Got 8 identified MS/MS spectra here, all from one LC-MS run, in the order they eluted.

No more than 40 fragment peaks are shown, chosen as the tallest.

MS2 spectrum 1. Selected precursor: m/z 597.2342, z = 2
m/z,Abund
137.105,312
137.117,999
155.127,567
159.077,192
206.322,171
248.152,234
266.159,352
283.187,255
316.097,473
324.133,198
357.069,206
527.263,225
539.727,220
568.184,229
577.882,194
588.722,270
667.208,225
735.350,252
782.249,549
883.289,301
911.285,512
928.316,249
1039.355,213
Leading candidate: DC[+125.0477]DHADEQK[+8.0142]
Chance of being right: 85%
Explained peaks: 137.117 (y1-H2O); 155.127 (y1); 782.249 (b6); 911.285 (b7); 316.097 (a2); 266.159 (y2-NH3); 883.289 (a7); 588.722 (precursor-NH3++); 283.187 (y2); 735.350 (y6); 527.263 (y4); 667.208 (b5); 539.727 (y8++); 1039.355 (b8); 324.133 (internal-DHA)

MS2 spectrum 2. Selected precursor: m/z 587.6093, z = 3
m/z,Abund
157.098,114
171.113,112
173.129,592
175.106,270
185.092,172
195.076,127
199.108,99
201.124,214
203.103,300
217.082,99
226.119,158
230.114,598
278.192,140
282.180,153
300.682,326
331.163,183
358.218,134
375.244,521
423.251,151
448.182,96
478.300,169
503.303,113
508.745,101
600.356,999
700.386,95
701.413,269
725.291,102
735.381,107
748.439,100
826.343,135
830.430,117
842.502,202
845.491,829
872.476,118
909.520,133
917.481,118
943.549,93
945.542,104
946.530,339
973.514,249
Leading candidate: TPGNGDGGSTSETPQPPR[+6.0201]
Chance of being right: 90%
Explained peaks: 600.356 (y5); 375.244 (y3); 300.682 (y5++); 701.413 (y6); 278.192 (y2); 826.343 (b10-H2O); 358.218 (y3-NH3); 917.481 (y8); 503.303 (y4); 171.113 (a2); 725.291 (b9-H2O); 199.108 (b2)

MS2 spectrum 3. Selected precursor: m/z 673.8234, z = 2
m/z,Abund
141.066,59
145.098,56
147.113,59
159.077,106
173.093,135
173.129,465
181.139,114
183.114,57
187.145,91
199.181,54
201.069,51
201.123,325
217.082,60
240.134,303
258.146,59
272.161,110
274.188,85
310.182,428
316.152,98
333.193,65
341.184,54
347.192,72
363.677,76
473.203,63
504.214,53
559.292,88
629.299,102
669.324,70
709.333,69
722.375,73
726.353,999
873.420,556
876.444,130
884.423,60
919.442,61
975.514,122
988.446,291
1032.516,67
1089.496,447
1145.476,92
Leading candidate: GTVTDFPGFDER[+6.0201]
Chance of being right: 99%
Explained peaks: 726.353 (y6); 873.420 (y7); 173.129 (internal-TV-CO); 1089.496 (y9); 310.182 (y2); 201.123 (internal-TV); 240.134 (b3-H2O); 988.446 (y8); 181.139 (y1); 159.077 (b2); 629.299 (y5); 316.152 (internal-VTD); 363.677 (y6++); 217.082 (internal-TD); 141.066 (b2-H2O); 258.146 (b3); 183.114 (internal-TV-H2O); 341.184 (b4-H2O)

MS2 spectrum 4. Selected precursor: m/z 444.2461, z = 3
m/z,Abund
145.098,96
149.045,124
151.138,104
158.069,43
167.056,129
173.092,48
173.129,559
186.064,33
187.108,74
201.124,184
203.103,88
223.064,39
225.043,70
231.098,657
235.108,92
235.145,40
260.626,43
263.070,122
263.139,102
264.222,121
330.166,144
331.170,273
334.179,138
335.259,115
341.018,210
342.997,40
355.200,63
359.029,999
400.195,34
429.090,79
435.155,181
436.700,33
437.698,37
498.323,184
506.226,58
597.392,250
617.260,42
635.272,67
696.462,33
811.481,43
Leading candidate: TVTAM[+15.9949]DVVYALK[+4.0251]
Chance of being right: 99%
Explained peaks: 173.129 (a2); 597.392 (y5); 498.323 (y4); 201.124 (b2); 435.155 (internal-TAM[+15.9949]D); 334.179 (internal-VYA); 264.222 (y2); 335.259 (y3); 151.138 (y1); 635.272 (b6); 355.200 (b4-H2O); 811.481 (y7); 617.260 (b6-H2O); 696.462 (y6)

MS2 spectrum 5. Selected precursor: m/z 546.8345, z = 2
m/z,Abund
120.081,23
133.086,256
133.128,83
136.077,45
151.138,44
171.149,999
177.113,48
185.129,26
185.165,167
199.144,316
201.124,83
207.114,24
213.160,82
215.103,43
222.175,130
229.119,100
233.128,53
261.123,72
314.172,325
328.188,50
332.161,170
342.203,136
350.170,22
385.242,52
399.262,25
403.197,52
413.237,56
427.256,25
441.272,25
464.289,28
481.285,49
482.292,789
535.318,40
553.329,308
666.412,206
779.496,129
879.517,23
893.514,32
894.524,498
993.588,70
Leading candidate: VVDLLAPYAK[+4.0251]
Chance of being right: 99%
Explained peaks: 171.149 (a2); 482.292 (y4); 894.524 (y8); 314.172 (b3); 199.144 (b2); 553.329 (y5); 666.412 (y6); 332.161 (internal-APY); 342.203 (internal-DLL); 222.175 (y2); 779.496 (y7); 229.119 (internal-DL); 133.128 (y1-H2O); 201.124 (internal-DL-CO); 261.123 (internal-PY); 993.588 (y9); 413.237 (internal-DLLA); 233.128 (internal-PY-CO); 403.197 (internal-APYA); 385.242 (y3); 328.188 (internal-VDL); 136.077 (imm(Y)); 151.138 (y1); 215.103 (internal-VD); 185.129 (internal-LA); 441.272 (internal-VDLL); 399.262 (a4); 427.256 (b4)

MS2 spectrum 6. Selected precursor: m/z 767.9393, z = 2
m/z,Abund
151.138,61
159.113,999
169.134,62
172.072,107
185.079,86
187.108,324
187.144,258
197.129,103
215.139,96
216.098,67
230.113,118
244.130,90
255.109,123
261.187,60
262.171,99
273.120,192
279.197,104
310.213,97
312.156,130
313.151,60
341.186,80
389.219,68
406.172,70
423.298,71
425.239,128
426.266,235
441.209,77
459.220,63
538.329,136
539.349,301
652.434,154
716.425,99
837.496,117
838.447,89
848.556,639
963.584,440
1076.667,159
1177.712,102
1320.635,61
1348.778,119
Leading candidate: SVGNTIDPVILFQK[+4.0251]
Chance of being right: 99%
Explained peaks: 159.113 (a2); 848.556 (y7); 963.584 (y8); 187.108 (b2); 539.349 (y4); 187.144 (internal-TI-CO); 426.266 (y3); 273.120 (internal-GNT); 1076.667 (y9); 652.434 (y5); 312.156 (internal-DPV); 425.239 (internal-IDPV); 255.109 (internal-GNT-H2O); 1348.778 (y12); 172.072 (internal-GN); 279.197 (y2); 197.129 (internal-PV); 1177.712 (y10); 262.171 (y2-NH3); 310.213 (internal-PVI); 215.139 (internal-TI); 244.130 (b3); 441.209 (b5-H2O); 423.298 (internal-PVIL); 389.219 (internal-LFQ); 216.098 (internal-NT); 459.220 (b5); 169.134 (internal-PV-CO); 151.138 (y1); 261.187 (y2-H2O)

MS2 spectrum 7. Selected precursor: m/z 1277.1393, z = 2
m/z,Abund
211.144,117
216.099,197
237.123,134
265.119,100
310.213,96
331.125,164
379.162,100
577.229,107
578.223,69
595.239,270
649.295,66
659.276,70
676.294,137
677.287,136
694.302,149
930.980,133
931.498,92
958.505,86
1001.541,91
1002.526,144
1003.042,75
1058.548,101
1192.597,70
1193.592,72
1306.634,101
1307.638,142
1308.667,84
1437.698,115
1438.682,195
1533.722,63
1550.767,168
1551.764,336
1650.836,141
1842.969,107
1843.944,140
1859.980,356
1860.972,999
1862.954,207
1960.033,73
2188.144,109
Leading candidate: TYNTDVPLVLMNSFNTDEDTK[+4.0251]K[+4.0251]
Chance of being right: 90%
Explained peaks: 1859.980 (y16); 595.239 (b5); 1550.767 (y13); 331.125 (internal-NTD); 694.302 (b6); 1307.638 (y11 13C); 676.294 (b6-H2O); 677.287 (b6-NH3); 237.123 (a2); 1437.698 (y12); 577.229 (b5-H2O); 1842.969 (y16-NH3); 1306.634 (y11); 379.162 (b3); 265.119 (b2); 310.213 (internal-VPL); 958.505 (y8); 1193.592 (y10 13C); 1192.597 (y10); 1533.722 (y13-NH3)

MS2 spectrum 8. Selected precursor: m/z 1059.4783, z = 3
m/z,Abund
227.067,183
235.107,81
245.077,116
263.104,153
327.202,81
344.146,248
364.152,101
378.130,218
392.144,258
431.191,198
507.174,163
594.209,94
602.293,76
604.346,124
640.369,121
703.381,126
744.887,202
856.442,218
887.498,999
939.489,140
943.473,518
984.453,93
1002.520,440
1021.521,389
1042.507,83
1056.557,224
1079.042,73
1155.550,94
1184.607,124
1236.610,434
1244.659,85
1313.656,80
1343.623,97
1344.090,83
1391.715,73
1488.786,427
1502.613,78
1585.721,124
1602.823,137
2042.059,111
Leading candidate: VDEFPLC[+125.0477]GHM[+15.9949]VSDEYEQLSSEALEAAR[+10.0083]
Chance of being right: 90%
Explained peaks: 943.473 (y9); 392.144 (internal-DEF); 344.146 (b3); 1056.557 (y10); 856.442 (y8); 1184.607 (y11); 640.369 (y6); 327.202 (y3); 1313.656 (y12)

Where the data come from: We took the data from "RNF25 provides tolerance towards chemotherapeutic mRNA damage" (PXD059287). The sample under study is from Homo sapiens. Sample details: strain: HAP1; material: cells; dose: 5 µM; time: 4 hours; extract: diGly (ubiquitin remnant) peptide enrichment. The protease here was trypsin. Spectra were recorded on Q Exactive Plus using HCD fragmentation.